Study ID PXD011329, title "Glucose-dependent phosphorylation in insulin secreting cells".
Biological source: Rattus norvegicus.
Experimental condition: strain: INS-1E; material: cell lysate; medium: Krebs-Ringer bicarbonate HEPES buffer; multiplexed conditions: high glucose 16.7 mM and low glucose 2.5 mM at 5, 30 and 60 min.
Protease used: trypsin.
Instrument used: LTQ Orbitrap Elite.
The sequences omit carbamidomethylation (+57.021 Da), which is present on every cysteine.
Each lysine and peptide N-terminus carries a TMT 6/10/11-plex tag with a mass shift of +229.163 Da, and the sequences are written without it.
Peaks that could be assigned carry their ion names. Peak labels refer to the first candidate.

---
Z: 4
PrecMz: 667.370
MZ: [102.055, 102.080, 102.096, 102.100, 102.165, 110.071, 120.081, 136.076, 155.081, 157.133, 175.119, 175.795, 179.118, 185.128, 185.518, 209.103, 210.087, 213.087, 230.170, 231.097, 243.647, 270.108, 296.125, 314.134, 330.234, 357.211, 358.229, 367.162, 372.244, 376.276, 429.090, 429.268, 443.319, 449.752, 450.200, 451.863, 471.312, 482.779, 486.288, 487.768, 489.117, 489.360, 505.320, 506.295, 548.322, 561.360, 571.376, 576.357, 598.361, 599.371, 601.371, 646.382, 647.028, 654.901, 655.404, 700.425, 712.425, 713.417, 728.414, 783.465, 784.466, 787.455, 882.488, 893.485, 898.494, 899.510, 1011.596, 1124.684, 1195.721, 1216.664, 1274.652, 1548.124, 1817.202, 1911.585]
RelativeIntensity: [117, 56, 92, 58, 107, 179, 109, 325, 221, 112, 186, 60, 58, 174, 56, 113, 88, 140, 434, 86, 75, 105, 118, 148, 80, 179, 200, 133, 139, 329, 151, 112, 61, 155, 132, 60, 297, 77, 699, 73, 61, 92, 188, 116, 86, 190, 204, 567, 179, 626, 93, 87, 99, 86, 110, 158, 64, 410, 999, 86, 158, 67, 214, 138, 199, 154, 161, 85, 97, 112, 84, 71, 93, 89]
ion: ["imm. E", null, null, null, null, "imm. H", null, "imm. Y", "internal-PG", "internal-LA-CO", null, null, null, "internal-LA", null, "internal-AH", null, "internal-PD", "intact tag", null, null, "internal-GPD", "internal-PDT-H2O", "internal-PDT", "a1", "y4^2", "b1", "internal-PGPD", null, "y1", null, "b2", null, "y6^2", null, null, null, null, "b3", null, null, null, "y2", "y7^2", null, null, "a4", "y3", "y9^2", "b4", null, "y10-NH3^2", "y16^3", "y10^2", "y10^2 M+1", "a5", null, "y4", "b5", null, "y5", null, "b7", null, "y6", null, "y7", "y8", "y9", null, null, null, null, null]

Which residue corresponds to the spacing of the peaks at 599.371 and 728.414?
The gap amounts to 129.043; the matching residue is glutamate (E) at residue mass 129.043.

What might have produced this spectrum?
QAGIEPGPDTYLALLNAHAEK, probability 99%

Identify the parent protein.
Leucine-rich PPR motif-containing protein, mitochondrial (Lrpprc, Q5SGE0), residues 259 to 279.

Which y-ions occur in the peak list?
y1, y2, y3, y4, y5, y6, y7, y8, y9, y10 and y16.

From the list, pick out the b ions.
b1, b2, b3, b4, b5 and b7.

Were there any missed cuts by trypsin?
None were missed.